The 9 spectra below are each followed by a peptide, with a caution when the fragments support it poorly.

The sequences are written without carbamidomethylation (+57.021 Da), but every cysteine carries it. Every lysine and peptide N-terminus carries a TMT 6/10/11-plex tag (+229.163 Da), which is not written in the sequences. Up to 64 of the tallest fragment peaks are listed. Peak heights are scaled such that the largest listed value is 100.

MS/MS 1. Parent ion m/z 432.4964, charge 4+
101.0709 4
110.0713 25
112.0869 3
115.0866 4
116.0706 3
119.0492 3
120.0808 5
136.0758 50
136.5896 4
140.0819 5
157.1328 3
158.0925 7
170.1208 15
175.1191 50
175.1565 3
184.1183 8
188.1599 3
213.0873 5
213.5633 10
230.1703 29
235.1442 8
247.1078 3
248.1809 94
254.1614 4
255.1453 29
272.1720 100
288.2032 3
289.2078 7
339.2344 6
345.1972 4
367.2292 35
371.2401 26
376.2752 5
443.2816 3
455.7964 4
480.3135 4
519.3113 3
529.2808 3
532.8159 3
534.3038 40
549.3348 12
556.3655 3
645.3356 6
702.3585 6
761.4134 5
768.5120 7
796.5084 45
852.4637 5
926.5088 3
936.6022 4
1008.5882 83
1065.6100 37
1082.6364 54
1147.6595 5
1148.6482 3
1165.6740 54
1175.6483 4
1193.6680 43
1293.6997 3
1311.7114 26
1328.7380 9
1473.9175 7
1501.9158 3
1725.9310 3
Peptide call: HLLCPSFLNQLR [unlikely, 30%]
What each peak is:
- y1, 175.1191
- y2, 288.2032
- b1, 367.2292
- b1++, 184.1183
- b2, 480.3135
- b9, 1311.7114
- y1-NH3, 158.0925
- b9-H2O, 1293.6997
- a1, 339.2344
- Imm-Q, 101.0709
- Imm-H, 110.0713
- Imm-R-NH3, 112.0869
- Imm-F, 120.0808
- cleaved tag, 230.1703

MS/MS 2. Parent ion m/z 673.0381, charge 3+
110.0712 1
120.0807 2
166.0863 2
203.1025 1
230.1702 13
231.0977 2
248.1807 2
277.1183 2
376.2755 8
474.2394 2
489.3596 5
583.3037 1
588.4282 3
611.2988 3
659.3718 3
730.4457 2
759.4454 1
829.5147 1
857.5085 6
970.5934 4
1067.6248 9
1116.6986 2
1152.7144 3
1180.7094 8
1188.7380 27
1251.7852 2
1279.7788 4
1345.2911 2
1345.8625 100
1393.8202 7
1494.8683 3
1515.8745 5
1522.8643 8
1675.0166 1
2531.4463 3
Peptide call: unknown

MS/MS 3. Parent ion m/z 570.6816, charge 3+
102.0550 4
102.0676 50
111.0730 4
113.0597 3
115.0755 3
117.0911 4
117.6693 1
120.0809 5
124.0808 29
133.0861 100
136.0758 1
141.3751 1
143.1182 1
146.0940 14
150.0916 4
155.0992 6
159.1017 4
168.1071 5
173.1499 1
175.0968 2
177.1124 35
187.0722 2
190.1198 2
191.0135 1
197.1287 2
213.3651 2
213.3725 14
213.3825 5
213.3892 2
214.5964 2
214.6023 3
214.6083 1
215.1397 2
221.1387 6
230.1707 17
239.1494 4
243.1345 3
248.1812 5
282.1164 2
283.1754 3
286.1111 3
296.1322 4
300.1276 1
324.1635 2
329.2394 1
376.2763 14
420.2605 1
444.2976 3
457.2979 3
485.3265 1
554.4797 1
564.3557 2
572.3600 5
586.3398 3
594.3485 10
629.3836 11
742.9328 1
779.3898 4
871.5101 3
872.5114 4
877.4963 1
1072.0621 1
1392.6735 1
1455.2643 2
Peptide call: not identified

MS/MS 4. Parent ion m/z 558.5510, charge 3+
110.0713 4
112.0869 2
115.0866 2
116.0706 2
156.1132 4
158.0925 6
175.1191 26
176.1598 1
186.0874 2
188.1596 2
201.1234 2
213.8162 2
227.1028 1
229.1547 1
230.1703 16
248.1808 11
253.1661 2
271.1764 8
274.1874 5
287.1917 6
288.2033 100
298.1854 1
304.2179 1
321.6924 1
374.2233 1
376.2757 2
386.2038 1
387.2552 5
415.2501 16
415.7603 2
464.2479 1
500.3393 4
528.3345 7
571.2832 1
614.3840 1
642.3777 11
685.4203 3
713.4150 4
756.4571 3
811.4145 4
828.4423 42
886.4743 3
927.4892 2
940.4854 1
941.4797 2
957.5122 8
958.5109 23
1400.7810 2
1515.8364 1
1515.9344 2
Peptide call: not identified

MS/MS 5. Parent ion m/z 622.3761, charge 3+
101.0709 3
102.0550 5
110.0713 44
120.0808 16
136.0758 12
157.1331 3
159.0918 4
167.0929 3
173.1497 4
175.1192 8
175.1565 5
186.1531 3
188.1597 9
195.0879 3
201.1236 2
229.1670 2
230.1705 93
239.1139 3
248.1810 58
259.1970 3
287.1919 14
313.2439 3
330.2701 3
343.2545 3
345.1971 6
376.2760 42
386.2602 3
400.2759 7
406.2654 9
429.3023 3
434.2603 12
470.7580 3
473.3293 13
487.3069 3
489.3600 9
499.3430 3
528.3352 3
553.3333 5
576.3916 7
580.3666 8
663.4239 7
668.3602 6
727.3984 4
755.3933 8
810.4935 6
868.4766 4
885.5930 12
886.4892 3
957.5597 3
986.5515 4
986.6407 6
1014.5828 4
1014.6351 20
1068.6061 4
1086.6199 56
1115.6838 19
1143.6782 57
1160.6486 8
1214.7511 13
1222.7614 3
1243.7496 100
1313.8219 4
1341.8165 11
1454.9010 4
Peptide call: no reliable match

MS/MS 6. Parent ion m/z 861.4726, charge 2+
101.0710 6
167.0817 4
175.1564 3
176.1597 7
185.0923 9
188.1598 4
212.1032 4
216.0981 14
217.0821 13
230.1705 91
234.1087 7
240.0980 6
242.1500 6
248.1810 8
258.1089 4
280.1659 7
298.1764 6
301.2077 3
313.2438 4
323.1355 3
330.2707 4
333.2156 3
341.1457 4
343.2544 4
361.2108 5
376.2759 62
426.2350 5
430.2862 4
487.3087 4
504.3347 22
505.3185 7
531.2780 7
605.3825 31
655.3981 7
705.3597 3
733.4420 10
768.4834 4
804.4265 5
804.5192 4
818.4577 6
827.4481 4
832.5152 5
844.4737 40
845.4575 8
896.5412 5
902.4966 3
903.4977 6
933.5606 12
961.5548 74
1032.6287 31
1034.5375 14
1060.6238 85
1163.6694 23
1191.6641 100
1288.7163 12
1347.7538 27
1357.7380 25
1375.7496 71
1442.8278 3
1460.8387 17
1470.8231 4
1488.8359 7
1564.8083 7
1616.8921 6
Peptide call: no peptide assigned

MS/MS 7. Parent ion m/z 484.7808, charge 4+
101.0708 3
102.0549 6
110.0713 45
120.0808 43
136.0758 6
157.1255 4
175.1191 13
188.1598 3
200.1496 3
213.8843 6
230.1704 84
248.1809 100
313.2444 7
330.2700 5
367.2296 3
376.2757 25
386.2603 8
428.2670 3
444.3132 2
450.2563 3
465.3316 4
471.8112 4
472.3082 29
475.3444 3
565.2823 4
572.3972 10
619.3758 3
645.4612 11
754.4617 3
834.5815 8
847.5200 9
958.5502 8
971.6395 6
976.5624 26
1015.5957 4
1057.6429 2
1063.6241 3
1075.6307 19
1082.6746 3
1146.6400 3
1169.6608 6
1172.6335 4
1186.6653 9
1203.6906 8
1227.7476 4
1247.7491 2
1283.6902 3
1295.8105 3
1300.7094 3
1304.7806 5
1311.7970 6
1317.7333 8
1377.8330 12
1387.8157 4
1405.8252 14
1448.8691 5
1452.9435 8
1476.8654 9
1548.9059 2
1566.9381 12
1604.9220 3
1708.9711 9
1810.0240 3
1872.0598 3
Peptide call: unknown

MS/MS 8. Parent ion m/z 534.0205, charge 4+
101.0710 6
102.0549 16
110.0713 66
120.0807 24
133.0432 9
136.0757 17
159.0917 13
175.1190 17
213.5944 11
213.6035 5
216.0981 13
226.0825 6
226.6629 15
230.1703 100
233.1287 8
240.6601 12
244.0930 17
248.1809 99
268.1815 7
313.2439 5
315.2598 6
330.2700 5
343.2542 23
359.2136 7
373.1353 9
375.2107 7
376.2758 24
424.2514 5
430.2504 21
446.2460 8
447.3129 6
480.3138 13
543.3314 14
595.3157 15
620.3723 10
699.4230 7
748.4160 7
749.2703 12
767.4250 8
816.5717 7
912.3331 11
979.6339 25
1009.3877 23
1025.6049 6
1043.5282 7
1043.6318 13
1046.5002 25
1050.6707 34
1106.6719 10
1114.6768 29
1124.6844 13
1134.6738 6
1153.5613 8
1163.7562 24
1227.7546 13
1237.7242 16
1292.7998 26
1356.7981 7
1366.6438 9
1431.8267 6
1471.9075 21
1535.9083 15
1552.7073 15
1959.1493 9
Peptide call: not identified

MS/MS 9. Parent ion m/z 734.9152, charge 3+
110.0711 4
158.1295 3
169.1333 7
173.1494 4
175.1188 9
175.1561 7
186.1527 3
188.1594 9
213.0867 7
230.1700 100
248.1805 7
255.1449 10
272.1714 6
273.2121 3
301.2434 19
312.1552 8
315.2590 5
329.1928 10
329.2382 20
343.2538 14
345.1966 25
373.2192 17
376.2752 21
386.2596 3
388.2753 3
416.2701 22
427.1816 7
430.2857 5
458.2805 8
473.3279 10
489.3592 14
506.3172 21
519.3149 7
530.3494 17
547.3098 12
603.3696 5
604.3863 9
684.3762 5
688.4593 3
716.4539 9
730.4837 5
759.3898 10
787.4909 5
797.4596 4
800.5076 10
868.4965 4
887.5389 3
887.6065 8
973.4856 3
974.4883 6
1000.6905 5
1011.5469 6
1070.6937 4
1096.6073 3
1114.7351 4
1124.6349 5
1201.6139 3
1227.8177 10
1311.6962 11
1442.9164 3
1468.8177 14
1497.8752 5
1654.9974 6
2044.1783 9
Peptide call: unknown

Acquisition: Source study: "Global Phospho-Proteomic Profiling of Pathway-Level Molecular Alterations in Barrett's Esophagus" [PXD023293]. The sample was prepared from Homo sapiens. Digestion protease: trypsin. Which instrument? Q Exactive HF-X. The software merged each recognised isotope cluster into one peak at charge 1.